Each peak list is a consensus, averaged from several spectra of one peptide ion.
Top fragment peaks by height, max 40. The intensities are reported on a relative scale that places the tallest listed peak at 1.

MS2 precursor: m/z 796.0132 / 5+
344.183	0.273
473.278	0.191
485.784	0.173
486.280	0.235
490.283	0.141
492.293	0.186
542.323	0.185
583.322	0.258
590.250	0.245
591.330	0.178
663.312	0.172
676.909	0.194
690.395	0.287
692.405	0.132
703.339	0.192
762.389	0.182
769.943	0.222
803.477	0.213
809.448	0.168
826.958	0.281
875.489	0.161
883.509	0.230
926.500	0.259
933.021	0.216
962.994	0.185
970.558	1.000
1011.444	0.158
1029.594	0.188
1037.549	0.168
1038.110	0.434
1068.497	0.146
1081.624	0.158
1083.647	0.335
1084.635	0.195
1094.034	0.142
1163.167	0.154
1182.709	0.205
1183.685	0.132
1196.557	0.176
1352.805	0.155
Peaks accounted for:
970.56  y8
485.78  y8^2
1083.65  y9
542.32  y9^2
1182.71  y10
1352.81  y12
676.91  y12^2
769.94  y14^2
826.96  y15^2
883.51  y16^2
1038.11  y19^2
692.41  y19^3
1081.62  y20^2
1163.17  y21^2
590.25  b5
703.34  b6
1029.59  y19-17^2
1084.64  y9 M+1
Top candidate: ITDEMLMSASEMLAQYSPLVLNGEGLVLPELKDIQK - fairly confident, 90%
Mods: none; Elemental formula: C175H291N41O57S3; Monoisotopic mass: 3975.0295 Da; Matched intensity: 53%; Bond coverage: 12 of 35

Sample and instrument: The origin of the sample is Escherichia coli. The fragments were produced by HCD.